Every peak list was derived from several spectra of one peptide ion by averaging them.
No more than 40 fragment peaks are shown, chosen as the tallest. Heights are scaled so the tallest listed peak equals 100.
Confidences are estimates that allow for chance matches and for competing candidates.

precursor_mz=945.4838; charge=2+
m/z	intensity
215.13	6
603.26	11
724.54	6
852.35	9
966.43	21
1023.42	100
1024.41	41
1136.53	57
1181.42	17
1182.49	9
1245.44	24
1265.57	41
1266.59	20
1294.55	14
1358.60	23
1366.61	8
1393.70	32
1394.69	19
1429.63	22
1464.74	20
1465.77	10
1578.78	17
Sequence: VIVNAQELGFESTETPR (99%)
Modifications: none; Share of listed intensity explained: 74%; Bond coverage: 8 of 16; Residues the ladder does not order: V1-V3, F10-S12, T13-R17
Fragment ions:
  603.26 y5
  966.43 y8 +FES
  1023.42 y9 +G
  1136.53 y10 +L
  1265.57 y11 +E
  1393.70 y12 +Q
  1464.74 y13 +A
  1578.78 y14 +N
  1024.41 y9 13C
  1266.59 y11 13C
  1394.69 y12 13C
  1465.77 y13 13C

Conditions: The sample derives from Zea mays. Fragmentation: HCD. MS2 resolution: low (0.5 m/z tolerance).